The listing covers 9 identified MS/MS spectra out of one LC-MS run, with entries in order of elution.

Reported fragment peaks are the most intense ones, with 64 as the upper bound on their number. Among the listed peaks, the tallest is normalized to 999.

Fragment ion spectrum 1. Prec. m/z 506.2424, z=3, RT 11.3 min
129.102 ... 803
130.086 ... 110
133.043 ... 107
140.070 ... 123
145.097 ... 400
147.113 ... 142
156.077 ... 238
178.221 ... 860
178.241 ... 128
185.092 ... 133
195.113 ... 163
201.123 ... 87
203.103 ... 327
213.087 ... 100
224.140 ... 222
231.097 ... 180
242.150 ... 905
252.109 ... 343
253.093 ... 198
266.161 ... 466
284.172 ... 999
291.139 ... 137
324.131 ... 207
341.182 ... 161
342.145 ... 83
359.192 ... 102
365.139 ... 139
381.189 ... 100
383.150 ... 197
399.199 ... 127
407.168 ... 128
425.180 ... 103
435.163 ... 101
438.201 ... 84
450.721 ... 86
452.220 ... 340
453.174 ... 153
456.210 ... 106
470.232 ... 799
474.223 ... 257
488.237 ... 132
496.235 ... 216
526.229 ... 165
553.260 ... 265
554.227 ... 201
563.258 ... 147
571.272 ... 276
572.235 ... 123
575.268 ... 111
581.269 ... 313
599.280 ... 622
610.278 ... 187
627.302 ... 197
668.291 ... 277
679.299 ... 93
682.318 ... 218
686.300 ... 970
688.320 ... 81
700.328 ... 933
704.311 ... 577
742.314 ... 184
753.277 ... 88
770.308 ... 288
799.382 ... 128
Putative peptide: ETKETDITEADHK
Estimated confidence: confident, 99%
PTMs: none
Calculated monoisotopic mass: 1515.7053 Da
Cleavages seen: 10 of 12
Annotated peaks:
m/z 129.102: y1-H2O
m/z 130.086: y1-NH3
m/z 147.113: y1
m/z 203.103: a2
m/z 213.087: b2-H2O
m/z 231.097: b2
m/z 253.093: int(DH)
m/z 266.161: y2-H2O
m/z 284.172: y2
m/z 291.139: y5-H2O++
m/z 324.131: int(ADH)
m/z 341.182: b3-H2O
m/z 359.192: b3
m/z 381.189: y3-H2O
m/z 399.199: y3
m/z 450.721: b8-H2O++
m/z 452.220: y4-H2O
m/z 453.174: int(EADH)
m/z 456.210: y8-NH3++
m/z 470.232: y4
m/z 474.223: int(KETD)
m/z 488.237: b4
m/z 571.272: b5-H2O
m/z 581.269: y5-H2O
m/z 599.280: y5
m/z 682.318: y6-H2O
m/z 686.300: b6-H2O
m/z 700.328: y6
m/z 704.311: b6
m/z 799.382: b7-H2O

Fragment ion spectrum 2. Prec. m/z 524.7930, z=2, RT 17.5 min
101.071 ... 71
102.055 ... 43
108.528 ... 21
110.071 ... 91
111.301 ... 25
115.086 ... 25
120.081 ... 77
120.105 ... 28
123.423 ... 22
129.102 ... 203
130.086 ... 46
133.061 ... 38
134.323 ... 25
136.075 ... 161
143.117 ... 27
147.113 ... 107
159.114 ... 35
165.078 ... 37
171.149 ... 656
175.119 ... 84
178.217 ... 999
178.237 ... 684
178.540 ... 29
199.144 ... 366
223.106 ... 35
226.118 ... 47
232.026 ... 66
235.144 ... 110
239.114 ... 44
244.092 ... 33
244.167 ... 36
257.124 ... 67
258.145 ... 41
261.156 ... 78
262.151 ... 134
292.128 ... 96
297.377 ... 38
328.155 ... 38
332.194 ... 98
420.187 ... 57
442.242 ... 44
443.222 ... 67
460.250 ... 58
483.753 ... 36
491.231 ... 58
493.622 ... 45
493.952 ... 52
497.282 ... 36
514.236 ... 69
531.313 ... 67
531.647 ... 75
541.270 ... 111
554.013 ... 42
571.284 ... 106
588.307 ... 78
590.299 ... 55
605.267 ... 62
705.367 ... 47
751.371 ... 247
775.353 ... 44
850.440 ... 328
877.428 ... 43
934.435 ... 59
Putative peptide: VVVYQQANK
Estimated confidence: confident, 99%
PTMs: none
Calculated monoisotopic mass: 1047.5713 Da
Cleavages seen: 7 of 8
Annotated peaks:
m/z 101.071: immonium Q
m/z 129.102: y1-H2O
m/z 130.086: y1-NH3
m/z 136.075: immonium Y
m/z 147.113: y1
m/z 171.149: a2
m/z 199.144: b2
m/z 261.156: y2
m/z 332.194: y3
m/z 420.187: int(YQQ)
m/z 442.242: y4-H2O
m/z 443.222: y4-NH3
m/z 460.250: y4
m/z 571.284: y5-NH3
m/z 588.307: y5
m/z 751.371: y6
m/z 850.440: y7

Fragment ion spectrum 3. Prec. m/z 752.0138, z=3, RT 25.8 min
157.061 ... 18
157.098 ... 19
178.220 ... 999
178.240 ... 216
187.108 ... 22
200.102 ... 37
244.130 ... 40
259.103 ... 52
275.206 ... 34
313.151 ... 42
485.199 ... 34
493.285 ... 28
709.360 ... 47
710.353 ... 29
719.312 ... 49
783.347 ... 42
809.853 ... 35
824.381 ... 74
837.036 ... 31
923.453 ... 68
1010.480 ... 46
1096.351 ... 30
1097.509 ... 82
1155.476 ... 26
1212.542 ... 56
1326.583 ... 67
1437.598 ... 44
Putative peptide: SGVSNGVAQQNDSSVDTDSMKK
Estimated confidence: fairly confident, 90%
PTMs: none
Calculated monoisotopic mass: 2253.0179 Da
Cleavages seen: 10 of 21
Annotated peaks:
m/z 244.130: b3
m/z 259.103: int(SNG)
m/z 275.206: y2
m/z 313.151: b4-H2O
m/z 485.199: b6-NH3
m/z 493.285: y4
m/z 709.360: y6
m/z 719.312: y13-NH3++
m/z 783.347: y14-NH3++
m/z 824.381: y7
m/z 923.453: y8
m/z 1010.480: y9
m/z 1097.509: y10
m/z 1212.542: y11
m/z 1326.583: y12
m/z 1437.598: y13-NH3

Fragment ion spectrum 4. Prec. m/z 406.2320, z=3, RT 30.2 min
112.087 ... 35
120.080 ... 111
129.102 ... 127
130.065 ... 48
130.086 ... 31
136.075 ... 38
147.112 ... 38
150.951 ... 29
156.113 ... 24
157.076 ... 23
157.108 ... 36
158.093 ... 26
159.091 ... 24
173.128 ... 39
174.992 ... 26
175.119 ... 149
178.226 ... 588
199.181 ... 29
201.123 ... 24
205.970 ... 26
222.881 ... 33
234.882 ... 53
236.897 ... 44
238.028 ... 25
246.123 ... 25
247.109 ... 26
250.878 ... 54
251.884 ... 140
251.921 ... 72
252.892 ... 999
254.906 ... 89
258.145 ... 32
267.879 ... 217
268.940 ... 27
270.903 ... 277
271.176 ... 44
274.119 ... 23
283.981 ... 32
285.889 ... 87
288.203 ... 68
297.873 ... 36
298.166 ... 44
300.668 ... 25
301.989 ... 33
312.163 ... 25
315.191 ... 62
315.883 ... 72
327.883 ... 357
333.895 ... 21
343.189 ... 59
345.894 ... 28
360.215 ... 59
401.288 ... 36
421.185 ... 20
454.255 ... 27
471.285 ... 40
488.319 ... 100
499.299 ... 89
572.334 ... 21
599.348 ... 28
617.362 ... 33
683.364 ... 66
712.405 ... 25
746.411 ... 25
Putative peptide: RWKEESLIR
Estimated confidence: fairly confident, 90%
PTMs: none
Calculated monoisotopic mass: 1215.6724 Da
Cleavages seen: 7 of 8
Annotated peaks:
m/z 112.087: immonium R-NH3
m/z 157.108: y1-H2O
m/z 158.093: y1-NH3
m/z 159.091: immonium W
m/z 175.119: y1
m/z 271.176: y2-NH3
m/z 288.203: y2
m/z 300.668: b4++
m/z 315.191: a2
m/z 343.189: b2
m/z 401.288: y3
m/z 454.255: b3-NH3
m/z 471.285: b3
m/z 488.319: y4
m/z 599.348: y5-H2O
m/z 617.362: y5
m/z 746.411: y6

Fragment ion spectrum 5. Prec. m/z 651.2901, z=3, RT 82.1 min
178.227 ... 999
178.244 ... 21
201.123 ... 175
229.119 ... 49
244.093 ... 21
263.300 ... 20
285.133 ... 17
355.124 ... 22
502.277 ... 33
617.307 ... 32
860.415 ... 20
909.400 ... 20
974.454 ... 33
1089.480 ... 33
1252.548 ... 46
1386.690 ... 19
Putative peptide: DIVEDQYDDEIDAFHK
Estimated confidence: fairly confident, 90%
PTMs: none
Calculated monoisotopic mass: 1950.8483 Da
Cleavages seen: 6 of 15
Annotated peaks:
m/z 201.123: a2
m/z 229.119: b2
m/z 502.277: y4
m/z 617.307: y5
m/z 974.454: y8
m/z 1089.480: y9
m/z 1252.548: y10

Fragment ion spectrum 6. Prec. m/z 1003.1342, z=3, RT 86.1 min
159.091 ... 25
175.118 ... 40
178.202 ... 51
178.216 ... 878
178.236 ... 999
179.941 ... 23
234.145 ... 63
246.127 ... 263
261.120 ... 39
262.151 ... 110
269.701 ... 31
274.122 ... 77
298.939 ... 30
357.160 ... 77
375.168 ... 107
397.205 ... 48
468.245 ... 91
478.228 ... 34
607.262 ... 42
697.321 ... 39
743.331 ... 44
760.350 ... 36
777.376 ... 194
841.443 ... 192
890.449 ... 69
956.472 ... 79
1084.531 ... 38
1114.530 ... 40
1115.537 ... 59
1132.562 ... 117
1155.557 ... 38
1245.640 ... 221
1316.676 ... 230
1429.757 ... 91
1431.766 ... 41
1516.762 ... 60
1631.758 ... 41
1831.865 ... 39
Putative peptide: C[Carbamidomethyl]LTYNQEDRPDVLTM[Oxidation]AQDPYLAYSK
Estimated confidence: fairly confident, 90%
PTMs: carbamidomethylation on C1 and oxidation on M15
Calculated monoisotopic mass: 3006.3739 Da
Cleavages seen: 10 of 24
Annotated peaks:
m/z 234.145: y2
m/z 246.127: a2
m/z 274.122: b2
m/z 357.160: b3-H2O
m/z 375.168: b3
m/z 397.205: y3
m/z 468.245: y4
m/z 841.443: y7
m/z 956.472: y8
m/z 1084.531: y9
m/z 1114.530: y19++
m/z 1155.557: y10

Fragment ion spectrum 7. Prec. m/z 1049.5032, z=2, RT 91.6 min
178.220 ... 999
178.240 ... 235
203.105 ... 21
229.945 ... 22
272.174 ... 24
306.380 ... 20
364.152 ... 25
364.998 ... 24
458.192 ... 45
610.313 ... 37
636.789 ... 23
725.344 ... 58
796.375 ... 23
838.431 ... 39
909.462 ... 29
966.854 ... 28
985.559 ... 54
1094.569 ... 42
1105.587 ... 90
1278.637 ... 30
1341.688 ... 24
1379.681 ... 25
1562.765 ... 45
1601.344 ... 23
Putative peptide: TTFDAPSGSEPVAIDFTGTGK
Estimated confidence: fairly confident, 90%
PTMs: none
Calculated monoisotopic mass: 2096.9902 Da
Cleavages seen: 7 of 20
Annotated peaks:
m/z 203.105: b2
m/z 610.313: y6
m/z 725.344: y7
m/z 838.431: y8
m/z 909.462: y9
m/z 1105.587: y11
m/z 1562.765: y16

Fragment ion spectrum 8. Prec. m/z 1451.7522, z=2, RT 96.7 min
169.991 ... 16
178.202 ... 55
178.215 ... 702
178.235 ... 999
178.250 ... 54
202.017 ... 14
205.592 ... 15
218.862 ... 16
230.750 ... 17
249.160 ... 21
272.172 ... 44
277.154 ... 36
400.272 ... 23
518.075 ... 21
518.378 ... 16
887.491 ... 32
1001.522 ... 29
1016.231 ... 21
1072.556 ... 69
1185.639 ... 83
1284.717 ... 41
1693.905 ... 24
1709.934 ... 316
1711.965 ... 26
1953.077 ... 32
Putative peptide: LYLSEQTDGSVPNTLVIANC[Carbamidomethyl]EVVKPR
Estimated confidence: fairly confident, 90%
PTMs: carbamidomethylation on C20
Calculated monoisotopic mass: 2901.4906 Da
Cleavages seen: 10 of 25
Protein's organism: Arabidopsis thaliana
Annotated peaks:
m/z 249.160: a2
m/z 272.172: y2
m/z 277.154: b2
m/z 400.272: y3
m/z 887.491: y7
m/z 1001.522: y8
m/z 1072.556: y9
m/z 1185.639: y10
m/z 1284.717: y11
m/z 1709.934: y15
m/z 1953.077: y18

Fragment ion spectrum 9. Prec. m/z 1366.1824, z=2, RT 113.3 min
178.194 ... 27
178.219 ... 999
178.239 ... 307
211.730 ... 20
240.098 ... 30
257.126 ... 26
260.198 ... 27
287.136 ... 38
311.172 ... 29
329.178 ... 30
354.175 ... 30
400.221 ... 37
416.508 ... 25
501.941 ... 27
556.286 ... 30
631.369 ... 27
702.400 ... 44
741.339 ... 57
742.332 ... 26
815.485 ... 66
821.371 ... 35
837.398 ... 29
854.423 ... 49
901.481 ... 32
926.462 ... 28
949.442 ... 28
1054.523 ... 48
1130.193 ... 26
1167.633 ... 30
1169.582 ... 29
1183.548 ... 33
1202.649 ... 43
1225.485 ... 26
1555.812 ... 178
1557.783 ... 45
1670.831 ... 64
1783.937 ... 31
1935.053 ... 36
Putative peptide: ISQAYEQQIDPQQC[Carbamidomethyl]QVLAEELLK
Estimated confidence: fairly confident, 90%
PTMs: carbamidomethylation on C14
Calculated monoisotopic mass: 2730.3534 Da
Cleavages seen: 10 of 22
Annotated peaks:
m/z 260.198: y2
m/z 287.136: int(SQA)
m/z 311.172: b3-H2O
m/z 329.178: b3
m/z 354.175: int(PQQ)
m/z 400.221: b4
m/z 631.369: y5
m/z 702.400: y6
m/z 741.339: int(PQQC[Carbamidomethyl]QV)
m/z 815.485: y7
m/z 1202.649: y10
m/z 1555.812: y13
m/z 1670.831: y14
m/z 1783.937: y15

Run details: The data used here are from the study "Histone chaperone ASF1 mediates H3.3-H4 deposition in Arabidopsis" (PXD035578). Sample source (organism): Arabidopsis thaliana. The study asks whether the Arabidopsis histone chaperone ASF1 works with the HIRA (H3.3) or CAF-1 (H3.1) deposition pathway. Immunoprecipitation-mass spectrometry of tagged ASF1A and ASF1B from inflorescences identified interacting proteins, alongside genetic, chromatin and transcriptomic analyses of asf1 mutants. Experimental condition: strain: Col-0; method: IP-MS, 140 min gradient, Orbitrap. Digest: trypsin. Peptide fragmentation: HCD.